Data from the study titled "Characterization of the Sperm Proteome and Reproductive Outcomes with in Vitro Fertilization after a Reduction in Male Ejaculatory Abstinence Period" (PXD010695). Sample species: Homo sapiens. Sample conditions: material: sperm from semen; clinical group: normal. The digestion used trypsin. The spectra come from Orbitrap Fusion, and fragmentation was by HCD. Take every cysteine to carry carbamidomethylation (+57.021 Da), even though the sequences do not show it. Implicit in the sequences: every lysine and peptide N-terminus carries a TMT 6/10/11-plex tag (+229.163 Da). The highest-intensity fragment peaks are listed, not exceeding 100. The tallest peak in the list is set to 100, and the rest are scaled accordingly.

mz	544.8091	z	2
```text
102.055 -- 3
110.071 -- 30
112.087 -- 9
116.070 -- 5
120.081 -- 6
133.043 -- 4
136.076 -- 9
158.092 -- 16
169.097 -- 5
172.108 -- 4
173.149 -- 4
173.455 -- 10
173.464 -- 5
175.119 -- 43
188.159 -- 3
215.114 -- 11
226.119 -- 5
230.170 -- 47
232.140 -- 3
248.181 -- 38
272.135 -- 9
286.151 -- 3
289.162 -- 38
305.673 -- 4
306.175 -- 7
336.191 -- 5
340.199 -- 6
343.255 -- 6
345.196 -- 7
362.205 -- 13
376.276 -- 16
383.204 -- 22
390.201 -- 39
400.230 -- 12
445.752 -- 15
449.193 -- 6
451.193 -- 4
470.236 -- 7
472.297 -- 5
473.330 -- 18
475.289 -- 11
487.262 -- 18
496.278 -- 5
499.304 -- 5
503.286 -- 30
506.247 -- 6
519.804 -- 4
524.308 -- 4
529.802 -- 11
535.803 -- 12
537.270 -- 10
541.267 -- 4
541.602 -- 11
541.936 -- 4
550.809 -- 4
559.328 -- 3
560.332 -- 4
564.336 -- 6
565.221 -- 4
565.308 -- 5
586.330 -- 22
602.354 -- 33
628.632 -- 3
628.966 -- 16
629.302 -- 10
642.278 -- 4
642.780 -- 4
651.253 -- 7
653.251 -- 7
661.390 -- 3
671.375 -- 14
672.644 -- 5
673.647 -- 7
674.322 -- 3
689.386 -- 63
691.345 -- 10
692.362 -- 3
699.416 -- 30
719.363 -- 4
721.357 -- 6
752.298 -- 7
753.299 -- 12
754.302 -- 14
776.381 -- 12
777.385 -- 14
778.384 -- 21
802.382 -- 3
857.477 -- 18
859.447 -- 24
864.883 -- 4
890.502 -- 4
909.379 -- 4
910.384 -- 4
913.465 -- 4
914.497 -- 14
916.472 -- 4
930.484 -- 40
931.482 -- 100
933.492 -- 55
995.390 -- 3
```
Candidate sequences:
1) CIVSPAGR - confident, 99%
Error: +2.3 ppm
Explained intensity: 39%
From protein: Lysophospholipase-like protein 1 (LYPLAL1, Q5VWZ2)
Location: 12-19
Species: Homo sapiens
Neutral mass: 1087.604 Da
Peak annotations:
mz,ion
689.386,b4
230.170,whole tag
175.119,y1
390.201,b1
602.354,b3
699.416,y7
503.286,b2
586.330,y6
383.204,y4-NH3
857.477,b6
487.262,y5
158.092,y1-NH3
671.375,b4-H2O
914.497,b7
362.205,a1
400.230,y4
535.803,precursor-H2O^2+
475.289,a2
215.114,y2-NH3
112.087,immonium R-NH3
470.236,y5-NH3
226.119,int. PAG
133.043,immonium C(cam)
286.151,y3-NH3
661.390,a4
232.140,y2